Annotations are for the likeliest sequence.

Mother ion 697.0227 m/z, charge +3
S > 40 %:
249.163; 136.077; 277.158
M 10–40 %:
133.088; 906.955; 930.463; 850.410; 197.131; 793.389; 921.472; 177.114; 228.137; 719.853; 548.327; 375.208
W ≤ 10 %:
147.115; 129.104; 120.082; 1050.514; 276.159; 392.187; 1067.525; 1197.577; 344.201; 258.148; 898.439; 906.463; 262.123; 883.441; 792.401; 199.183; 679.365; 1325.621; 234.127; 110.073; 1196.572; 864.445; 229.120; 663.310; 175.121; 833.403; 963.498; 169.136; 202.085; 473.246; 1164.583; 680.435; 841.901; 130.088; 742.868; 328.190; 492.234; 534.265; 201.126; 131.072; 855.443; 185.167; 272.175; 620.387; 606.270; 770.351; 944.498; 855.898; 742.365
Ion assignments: 110.073 (H immonium), 120.082 (F immonium), 129.104 (y1-H2O), 130.088 (y1-NH3), 136.077 (Y immonium), 147.115 (y1), 202.085 (internal NS), 228.137 (internal LN), 234.127 (internal NF-CO), 249.163 (a2), 258.148 (y2-H2O), 262.123 (internal NF), 276.159 (y2), 277.158 (b2), 375.208 (internal LNF), 492.234 (y4), 534.265 (y9++), 663.310 (y11++), 719.853 (y12++), 793.389 (y13++), 833.403 (y7), 841.901 (y14-NH3++), 850.410 (y14++), 898.439 (b15-H2O++), 906.955 (y15++), 930.463 (y8), 963.498 (y16++), 1067.525 (y9), 1196.572 (y10), 1197.577 (y10 isotope), 1325.621 (y11)
Candidate peptides:
  YLLNFLEEHPNLNSEEK | very high
Molecular formula: C94H141N23O31; Calculated monoisotopic mass: 2088.0164 Da; Error: +14.3 ppm; Cleavages seen: 13 of 16; Measured neutral mass: 2088.046 Da; Order not fixed by the main ion series: N11-N13, S14-E15

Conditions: Recorded for this sample: material: bacterial cells; medium: meat simulation medium; time: exponential growth phase. Proteins were cut into peptides with trypsin. MS/MS on Q Exactive HF-X, fragmentation by HCD.